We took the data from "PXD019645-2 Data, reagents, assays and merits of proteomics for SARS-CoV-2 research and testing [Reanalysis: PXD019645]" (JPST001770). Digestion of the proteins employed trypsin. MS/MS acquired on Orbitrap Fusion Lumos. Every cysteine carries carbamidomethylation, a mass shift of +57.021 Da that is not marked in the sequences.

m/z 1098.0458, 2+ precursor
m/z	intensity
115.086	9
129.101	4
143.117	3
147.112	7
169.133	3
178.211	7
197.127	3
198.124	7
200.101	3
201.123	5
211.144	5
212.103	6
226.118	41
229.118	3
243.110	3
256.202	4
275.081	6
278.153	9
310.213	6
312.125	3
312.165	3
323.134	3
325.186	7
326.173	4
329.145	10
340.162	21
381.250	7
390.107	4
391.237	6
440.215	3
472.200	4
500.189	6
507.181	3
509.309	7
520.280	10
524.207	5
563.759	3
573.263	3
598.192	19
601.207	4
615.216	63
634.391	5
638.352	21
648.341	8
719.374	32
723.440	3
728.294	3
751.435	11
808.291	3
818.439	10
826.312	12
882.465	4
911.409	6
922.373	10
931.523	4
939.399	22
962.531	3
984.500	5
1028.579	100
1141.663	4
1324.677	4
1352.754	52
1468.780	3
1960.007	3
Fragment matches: 129.10 y1-H2O; 147.11 y1; 198.12 internal PQ-CO; 200.10 internal AQ; 201.12 a2; 211.14 internal LP; 212.10 internal PN; 226.12 internal PQ; 229.12 b2; 243.11 internal QN; 275.08 internal NC; 278.15 y2; 310.21 internal PLV; 325.19 internal PNI; 326.17 b3; 329.15 internal AQE; 340.16 internal PQN; 381.25 internal PLVA; 390.11 internal NCD; 391.24 y3; 440.22 internal DPNI; 500.19 internal PQNC; 509.31 internal PLVAQ; 520.28 y4; 615.22 internal PQNCD; 634.39 internal PNIPLV; 638.35 internal PLVAQE; 648.34 y5; 719.37 y6; 728.29 b6; 818.44 y7; 922.37 b8-H2O; 931.52 y8; 1028.58 y9; 1141.66 y10; 1352.75 y12
Likeliest peptide: DLPQNCDPNIPLVAQELMK
Posterior probability: 99%
Not ruled out: none close
Elemental formula: C94H155N25O31S2
Monoisotopic mass: 2194.0762 Da
Mass error: +0.4 ppm
Matched intensity: 76%
Bonds covered: 14 of 18
Neutral mass: 2194.077 Da